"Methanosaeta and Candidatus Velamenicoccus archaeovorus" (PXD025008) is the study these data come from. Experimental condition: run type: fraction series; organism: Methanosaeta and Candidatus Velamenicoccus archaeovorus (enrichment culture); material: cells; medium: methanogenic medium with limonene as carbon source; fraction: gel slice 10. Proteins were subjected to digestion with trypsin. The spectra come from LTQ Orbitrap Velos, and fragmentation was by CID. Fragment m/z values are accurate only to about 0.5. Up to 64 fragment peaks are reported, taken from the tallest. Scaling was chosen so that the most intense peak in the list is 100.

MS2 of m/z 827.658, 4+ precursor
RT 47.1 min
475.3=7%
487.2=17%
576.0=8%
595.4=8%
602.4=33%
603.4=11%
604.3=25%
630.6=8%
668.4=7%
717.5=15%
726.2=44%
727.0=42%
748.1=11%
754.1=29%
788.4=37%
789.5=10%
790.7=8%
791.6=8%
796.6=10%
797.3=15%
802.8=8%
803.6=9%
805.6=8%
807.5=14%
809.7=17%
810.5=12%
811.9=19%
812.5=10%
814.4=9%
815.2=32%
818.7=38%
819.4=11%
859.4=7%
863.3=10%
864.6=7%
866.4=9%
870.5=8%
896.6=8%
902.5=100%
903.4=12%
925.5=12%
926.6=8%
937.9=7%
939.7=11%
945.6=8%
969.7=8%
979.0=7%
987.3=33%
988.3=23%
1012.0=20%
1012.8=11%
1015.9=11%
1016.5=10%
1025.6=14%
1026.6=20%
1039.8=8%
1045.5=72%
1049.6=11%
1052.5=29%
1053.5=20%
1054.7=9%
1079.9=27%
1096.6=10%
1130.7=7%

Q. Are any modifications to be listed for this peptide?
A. Yes. To be listed: oxidation on M13 and oxidation on M22.

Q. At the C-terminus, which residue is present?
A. Arginine, symbol R.

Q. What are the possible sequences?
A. VEIGKDEVVITGM[+15.9949]DKENVGQTM[+15.9949]ANIEQATR
Confidence in the match: firm, 99%

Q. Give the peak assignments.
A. 475.3 is y4, 576.0 is y10²⁺, 604.3 is y5, 668.4 is y12²⁺, 717.5 is y6, 814.4 is y7-NH3, 870.5 is b8, 902.5 is y8, 969.7 is b9, 987.3 is b18²⁺, 1015.9 is b19²⁺, 1045.5 is b29³⁺, 1049.6 is y9, 1079.9 is b20²⁺

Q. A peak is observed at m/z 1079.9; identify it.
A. m/z 1079.9 = b20²⁺; the first 20 residues (VEIGKDEVVITGMDKENVGQ), charge 2+.